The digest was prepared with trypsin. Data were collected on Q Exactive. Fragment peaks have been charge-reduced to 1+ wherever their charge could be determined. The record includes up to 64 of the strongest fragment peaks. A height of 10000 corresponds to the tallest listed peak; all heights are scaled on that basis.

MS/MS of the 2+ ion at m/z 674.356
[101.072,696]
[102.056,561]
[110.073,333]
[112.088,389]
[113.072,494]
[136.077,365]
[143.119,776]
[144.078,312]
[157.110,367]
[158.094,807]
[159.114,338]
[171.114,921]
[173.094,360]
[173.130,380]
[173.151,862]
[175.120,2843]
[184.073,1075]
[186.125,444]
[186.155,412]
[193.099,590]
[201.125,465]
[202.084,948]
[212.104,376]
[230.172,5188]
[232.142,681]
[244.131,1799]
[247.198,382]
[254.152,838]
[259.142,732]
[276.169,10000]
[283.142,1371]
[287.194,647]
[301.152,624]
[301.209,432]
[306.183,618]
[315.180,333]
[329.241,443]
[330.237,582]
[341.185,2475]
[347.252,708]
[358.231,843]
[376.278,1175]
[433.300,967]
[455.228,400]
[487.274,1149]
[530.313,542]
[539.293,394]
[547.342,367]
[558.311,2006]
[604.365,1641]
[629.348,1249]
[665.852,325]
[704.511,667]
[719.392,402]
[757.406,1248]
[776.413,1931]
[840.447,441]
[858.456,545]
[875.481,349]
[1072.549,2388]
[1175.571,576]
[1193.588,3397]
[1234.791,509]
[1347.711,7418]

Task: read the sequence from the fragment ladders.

Precursor (2+) at m/z 674.356: neutral mass 1346.697 Da.

b ions: N-terminus first, starting mass one proton (1.007):
b1 287.194: +286.187 = G with the terminal +229.16
b2 358.231: +71.037 = A
b3 487.274: +129.043 = E
b4 558.311: +71.037 = A
b5 629.348: +71.037 = A
b6 757.406: +128.058 = Q
b7 858.456: +101.050 = T
b9 1072.549: +214.093 = tentatively D + V, order unknown
Gap between the last b ion and the whole peptide (MH+, less water): 257.15 = tentatively R + T, order unknown

Partial sequence: [TMT6plex]-GAEAAQT[214.093 Da][257.15 Da].

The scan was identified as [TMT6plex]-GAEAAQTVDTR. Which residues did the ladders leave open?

VD weighs 214.095, for the gap of 214.093.
TR weighs 257.149, for the gap of 257.15.
Its calculated mass is 1346.699 Da, and the precursor gives 1346.697.

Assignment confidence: high
Peak assignments: 175.12 y(1) +R, 276.17 y(2) +T, 287.19 b(1) +[TMT6plex]-G, 358.23 b(2) +A, 487.27 b(3) +E, 558.31 b(4) +A, 629.35 b(5) +A, 757.41 b(6) +Q, 858.46 b(7) +T, 1072.55 b(9) +VD, 157.11 y(1)-H2O, 158.09 y(1)-NH3, 259.14 y(2)-NH3, 840.45 b(7)-H2O, 330.24 a(2), 530.31 a(4), 665.85 precursor-NH3²⁺, 1347.71 precursor, 283.14 int AQT-H2O, 301.15 int AQT, 101.07 imm. Q, 102.06 imm. E, 112.09 imm. R-NH3, 230.17 whole tag